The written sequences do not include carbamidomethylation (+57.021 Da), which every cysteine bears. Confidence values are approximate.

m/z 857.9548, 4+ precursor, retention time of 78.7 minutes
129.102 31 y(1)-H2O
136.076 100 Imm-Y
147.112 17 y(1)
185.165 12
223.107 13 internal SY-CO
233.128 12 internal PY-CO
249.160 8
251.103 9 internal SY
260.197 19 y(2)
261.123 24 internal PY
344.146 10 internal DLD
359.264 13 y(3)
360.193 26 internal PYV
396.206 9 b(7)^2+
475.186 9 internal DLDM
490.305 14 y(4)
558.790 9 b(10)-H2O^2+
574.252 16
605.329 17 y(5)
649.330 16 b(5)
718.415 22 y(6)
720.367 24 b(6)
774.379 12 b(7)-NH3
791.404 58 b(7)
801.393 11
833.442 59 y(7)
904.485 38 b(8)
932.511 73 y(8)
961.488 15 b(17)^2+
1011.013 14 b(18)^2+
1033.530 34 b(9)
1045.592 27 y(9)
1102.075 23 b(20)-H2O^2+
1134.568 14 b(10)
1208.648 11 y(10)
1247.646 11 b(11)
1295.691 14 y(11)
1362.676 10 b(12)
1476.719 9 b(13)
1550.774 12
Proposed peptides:
1) DRTYLAALETLDNGKPYVISYLVDLDMVLK - very strong, 99%
Modified residues: none
Error: -1.4 ppm
Backbone bonds with an ion: 22 of 29
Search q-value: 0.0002
Species: Homo sapiens
Neutral mass: 3427.790 Da

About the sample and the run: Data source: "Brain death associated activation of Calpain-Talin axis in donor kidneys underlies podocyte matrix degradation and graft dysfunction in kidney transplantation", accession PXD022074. Derived from Homo sapiens. Conditions of this sample: run type: fraction series; material: kidney cortex biopsy, pooled; fraction: gel slice 13. Cleaved with trypsin. Which instrument? Q Exactive HF.